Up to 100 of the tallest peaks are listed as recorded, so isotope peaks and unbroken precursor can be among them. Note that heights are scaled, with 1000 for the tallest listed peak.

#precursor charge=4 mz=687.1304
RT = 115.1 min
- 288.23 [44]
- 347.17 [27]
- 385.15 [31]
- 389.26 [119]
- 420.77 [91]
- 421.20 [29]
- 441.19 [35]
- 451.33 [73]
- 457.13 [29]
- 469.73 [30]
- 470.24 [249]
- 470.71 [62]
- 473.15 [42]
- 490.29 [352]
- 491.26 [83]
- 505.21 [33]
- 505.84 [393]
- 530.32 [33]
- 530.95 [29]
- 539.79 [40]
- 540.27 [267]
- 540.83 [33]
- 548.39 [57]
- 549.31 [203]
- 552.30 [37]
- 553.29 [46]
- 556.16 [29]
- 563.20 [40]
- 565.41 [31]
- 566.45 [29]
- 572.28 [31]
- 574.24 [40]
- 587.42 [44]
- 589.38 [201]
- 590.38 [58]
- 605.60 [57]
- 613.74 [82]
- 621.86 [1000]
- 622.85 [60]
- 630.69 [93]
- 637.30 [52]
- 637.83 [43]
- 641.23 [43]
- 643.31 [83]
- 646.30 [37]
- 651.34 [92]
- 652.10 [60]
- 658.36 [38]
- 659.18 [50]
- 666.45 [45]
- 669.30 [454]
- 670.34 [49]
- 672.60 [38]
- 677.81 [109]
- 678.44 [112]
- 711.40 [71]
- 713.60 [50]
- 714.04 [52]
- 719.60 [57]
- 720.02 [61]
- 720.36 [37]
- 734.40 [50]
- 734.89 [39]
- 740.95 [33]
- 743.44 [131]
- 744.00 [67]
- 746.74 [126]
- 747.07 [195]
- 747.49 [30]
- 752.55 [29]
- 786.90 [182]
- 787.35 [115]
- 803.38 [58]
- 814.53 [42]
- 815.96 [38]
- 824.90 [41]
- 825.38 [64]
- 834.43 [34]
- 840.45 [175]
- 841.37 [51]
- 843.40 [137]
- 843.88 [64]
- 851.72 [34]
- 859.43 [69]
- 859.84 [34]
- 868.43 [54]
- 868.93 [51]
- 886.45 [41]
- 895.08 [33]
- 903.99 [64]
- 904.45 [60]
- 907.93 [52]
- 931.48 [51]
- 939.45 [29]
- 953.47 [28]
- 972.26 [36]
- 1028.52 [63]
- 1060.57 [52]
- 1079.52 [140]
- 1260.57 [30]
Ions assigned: y2 at 288.23, y3 at 389.26, y4 at 490.29, y5 at 589.38, y8 at 931.48, y9 at 1060.57, y13^2+ at 743.44, b3 at 548.39, b4 at 711.40, b5 at 840.45, b5^2+ at 420.77, b6 at 939.45, b6^2+ at 470.24, b7^2+ at 505.84, b8^2+ at 549.31, b9 at 1260.57, b12^2+ at 786.90, b13^2+ at 843.40, y12-H2O^2+ at 677.81, b8-H2O or b17^2+ at 1079.52, y4 isotope at 491.26, y5 isotope at 590.38, b5 isotope at 841.37
Leading candidate: (tmtpro)-AATYEVASYIQAIEQLTVTTLR [99%]
Modified residues: a TMTpro tag on the N-terminus
Elemental formula: C117[13C]7H202N28[15N]2O39
Error: +0.1 ppm
Share of listed intensity explained: 35%
Order not shown by the fragments: A1-T3, I10-A12, Q15-T17, L21-R22

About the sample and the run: Species: Streptomyces formicae. Conditions of this sample: material: whole-cell biomass; medium: SFM agar; time: 5 days growth. The peptides come from proteins digested with trypsin. Data were collected with CID fragmentation on Orbitrap Eclipse. Fragment m/z values are accurate only to about 0.5.